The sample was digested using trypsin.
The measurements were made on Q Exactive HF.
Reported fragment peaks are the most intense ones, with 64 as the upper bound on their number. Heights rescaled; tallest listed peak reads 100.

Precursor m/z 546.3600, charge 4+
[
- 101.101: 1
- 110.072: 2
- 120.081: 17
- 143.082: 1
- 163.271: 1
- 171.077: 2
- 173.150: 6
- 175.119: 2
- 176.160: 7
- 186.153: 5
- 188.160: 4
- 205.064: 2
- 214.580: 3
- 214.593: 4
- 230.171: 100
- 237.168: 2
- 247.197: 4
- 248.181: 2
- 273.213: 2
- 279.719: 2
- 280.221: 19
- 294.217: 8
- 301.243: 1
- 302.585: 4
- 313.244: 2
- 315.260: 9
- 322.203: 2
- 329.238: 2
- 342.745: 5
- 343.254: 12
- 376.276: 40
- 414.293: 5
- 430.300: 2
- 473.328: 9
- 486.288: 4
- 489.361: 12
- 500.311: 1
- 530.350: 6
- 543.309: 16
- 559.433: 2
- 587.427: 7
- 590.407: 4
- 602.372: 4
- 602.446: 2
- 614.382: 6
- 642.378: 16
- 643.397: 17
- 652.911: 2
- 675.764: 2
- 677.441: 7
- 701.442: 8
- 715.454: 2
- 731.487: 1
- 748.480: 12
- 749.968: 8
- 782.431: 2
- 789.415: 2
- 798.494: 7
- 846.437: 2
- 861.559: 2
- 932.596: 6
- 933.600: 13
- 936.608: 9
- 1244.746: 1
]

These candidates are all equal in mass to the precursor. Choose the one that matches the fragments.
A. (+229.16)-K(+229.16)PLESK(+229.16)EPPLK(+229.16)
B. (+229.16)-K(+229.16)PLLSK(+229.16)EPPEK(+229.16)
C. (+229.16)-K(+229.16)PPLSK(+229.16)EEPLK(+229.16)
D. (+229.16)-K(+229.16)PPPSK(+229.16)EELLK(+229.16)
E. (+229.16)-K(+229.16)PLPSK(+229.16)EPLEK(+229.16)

(D)
The counts of b and y ions that match are 8 for A, 8 for B, 10 for C, 12 for D and 8 for E.

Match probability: 99%
Labelled peaks: 230.17 = intact tag; 294.22 = b1++; 342.75 = b2++; 376.28 = y1; 489.36 = y2; 500.31 = y9+++; 559.43 = a1; 587.43 = b1; 602.45 = y3; 652.91 = y7++; 701.44 = y8++; 731.49 = y4; 749.97 = y9++; 798.49 = y10++; 861.56 = b4-NH3